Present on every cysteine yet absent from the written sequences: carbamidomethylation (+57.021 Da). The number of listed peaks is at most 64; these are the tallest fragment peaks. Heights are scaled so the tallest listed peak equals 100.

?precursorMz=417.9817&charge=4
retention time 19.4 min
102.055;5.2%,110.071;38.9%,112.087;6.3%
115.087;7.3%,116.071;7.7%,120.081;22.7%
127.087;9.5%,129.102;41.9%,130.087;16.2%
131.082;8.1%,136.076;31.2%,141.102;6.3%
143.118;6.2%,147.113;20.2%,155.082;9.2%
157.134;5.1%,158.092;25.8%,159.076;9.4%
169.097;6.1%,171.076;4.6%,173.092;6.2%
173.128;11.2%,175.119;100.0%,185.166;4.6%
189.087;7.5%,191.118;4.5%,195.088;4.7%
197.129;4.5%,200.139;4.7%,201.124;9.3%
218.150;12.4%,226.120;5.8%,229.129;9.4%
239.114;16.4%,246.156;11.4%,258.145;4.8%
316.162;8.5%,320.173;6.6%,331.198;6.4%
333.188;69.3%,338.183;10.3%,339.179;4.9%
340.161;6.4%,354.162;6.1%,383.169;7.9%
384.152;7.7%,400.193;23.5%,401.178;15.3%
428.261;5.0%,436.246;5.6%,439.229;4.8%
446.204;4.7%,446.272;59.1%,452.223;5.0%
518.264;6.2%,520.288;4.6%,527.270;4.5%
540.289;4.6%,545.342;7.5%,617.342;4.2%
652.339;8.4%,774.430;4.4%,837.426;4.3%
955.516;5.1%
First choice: VTHTVNKGDTAVLSAR
Conf.: 0.99
Calculated mass: 1667.8955 Da; Precursor mass error: +1.3 ppm; Cleavages seen: 10 of 15; Precursor neutral mass: 1667.898 Da
Matched peaks:
102.055;5.2% ?,110.071;38.9% Imm-H,112.087;6.3% Imm-R-17
115.087;7.3% ?,116.071;7.7% ?,120.081;22.7% ?
127.087;9.5% ?,129.102;41.9% ?,130.087;16.2% ?
131.082;8.1% internal-SA-28,136.076;31.2% ?,141.102;6.3% ?
143.118;6.2% ?,147.113;20.2% ?,155.082;9.2% internal-TA-18
157.134;5.1% ?,158.092;25.8% y1-17,159.076;9.4% internal-SA
169.097;6.1% ?,171.076;4.6% ?,173.092;6.2% internal-TA
173.128;11.2% a2,175.119;100.0% y1,185.166;4.6% ?
189.087;7.5% ?,191.118;4.5% ?,195.088;4.7% ?
197.129;4.5% ?,200.139;4.7% ?,201.124;9.3% b2
218.150;12.4% ?,226.120;5.8% ?,229.129;9.4% y2-17
239.114;16.4% internal-TH,246.156;11.4% y2,258.145;4.8% ?
316.162;8.5% y3-17,320.173;6.6% b3-18,331.198;6.4% ?
333.188;69.3% y3,338.183;10.3% b3,339.179;4.9% ?
340.161;6.4% internal-THT,354.162;6.1% ?,383.169;7.9% ?
384.152;7.7% ?,400.193;23.5% ?,401.178;15.3% ?
428.261;5.0% y4-18,436.246;5.6% ?,439.229;4.8% b4
446.204;4.7% ?,446.272;59.1% y4,452.223;5.0% internal-HTVN
518.264;6.2% b10-18^2,520.288;4.6% b5-18,527.270;4.5% b10^2
540.289;4.6% ?,545.342;7.5% y5,617.342;4.2% ?
652.339;8.4% b6,774.430;4.4% ?,837.426;4.3% ?
955.516;5.1% ?

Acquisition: Experimental condition: run type: standard. The peptide ions were fragmented by HCD. The peptides are synthetic standards.